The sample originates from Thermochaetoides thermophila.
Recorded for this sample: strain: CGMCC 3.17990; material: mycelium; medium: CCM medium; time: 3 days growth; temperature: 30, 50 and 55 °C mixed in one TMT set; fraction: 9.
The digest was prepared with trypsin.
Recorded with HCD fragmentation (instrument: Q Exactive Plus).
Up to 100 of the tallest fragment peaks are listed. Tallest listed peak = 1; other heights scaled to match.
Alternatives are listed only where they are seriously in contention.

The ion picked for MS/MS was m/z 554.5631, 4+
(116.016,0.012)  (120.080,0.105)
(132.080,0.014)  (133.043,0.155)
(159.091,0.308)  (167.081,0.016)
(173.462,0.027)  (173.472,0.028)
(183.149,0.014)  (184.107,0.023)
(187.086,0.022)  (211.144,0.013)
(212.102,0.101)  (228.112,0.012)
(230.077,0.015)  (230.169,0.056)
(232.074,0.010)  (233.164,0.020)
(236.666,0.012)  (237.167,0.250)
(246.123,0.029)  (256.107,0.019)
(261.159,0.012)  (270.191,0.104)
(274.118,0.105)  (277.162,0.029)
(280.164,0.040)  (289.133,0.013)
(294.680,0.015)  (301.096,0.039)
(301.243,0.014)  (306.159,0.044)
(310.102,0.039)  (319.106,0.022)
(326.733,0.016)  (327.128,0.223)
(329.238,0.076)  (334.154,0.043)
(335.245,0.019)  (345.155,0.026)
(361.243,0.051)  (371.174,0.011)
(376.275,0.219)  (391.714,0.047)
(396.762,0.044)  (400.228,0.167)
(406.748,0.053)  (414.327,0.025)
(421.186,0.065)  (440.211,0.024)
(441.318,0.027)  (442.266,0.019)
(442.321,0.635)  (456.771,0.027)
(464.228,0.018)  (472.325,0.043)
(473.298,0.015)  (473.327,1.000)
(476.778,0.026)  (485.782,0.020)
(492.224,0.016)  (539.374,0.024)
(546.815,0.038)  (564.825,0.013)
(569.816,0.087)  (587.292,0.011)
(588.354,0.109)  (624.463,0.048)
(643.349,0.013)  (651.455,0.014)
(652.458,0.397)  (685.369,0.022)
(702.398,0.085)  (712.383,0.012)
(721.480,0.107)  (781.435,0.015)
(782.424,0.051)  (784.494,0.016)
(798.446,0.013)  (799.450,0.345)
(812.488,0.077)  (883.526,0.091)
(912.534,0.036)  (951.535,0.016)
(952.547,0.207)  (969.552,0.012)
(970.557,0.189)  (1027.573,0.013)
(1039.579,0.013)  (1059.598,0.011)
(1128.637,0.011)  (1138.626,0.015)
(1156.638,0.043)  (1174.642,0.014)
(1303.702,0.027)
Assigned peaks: y1 (376.275), y2 (473.327), y2^2 (237.167), y3 (588.354), y3^2 (294.680), y4 (702.398), y5 (799.450), y5^2 (400.228), y6 (912.534), y6^2 (456.771), y7 (1059.598), b1 (329.238), b2 (442.321), b3 (539.374), b4 (652.458), b5 (812.488), b6 (883.526), b7 (970.557), b8 (1156.638), b9 (1303.702), y4-NH3 (685.369), y5-H2O (781.435), y5-NH3 (782.424), y5-NH3^2 (391.714), b7-H2O (952.547), b8-H2O (1138.626), a1 (301.243), a2 (414.327), a4 (624.463), a5 (784.494), a8 (1128.637), int IP-CO (183.149), int PN-CO (184.107), int IP (211.144), int PN (212.102), int ND (230.077), int C(cam)A (232.074), int FL-CO (233.164), int SW-CO (246.123), int SW-H2O (256.107), int FL (261.159), int SW (274.118), int C(cam)AS-H2O (301.096), int WF-CO (306.159), int C(cam)AS (319.106), int PND (327.128), int WF (334.154), int ASW (345.155), int PLC(cam) (371.174), int SWF (421.186), int LPND (440.211), int ASWF (492.224), imm F (120.080), imm C(cam) (133.043), imm W (159.091), tag ion (230.169)
Best candidate: (tmt)-VIPLC(cam)ASWFLPNDPK(tmt)
Probability: 99%
Mods: a TMT 6/10/11-plex tag on the N-terminus, carbamidomethylation on C5 and a TMT 6/10/11-plex tag on K15
Chemical formula: C99[13C]8H165N21[15N]2O25S
Calculated mass: 2214.2277 Da
Intensity explained: 84%
Cleavages seen: 14 of 14
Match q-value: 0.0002
Protein's organism: Chaetomium thermophilum
Neutral mass: 2214.223 Da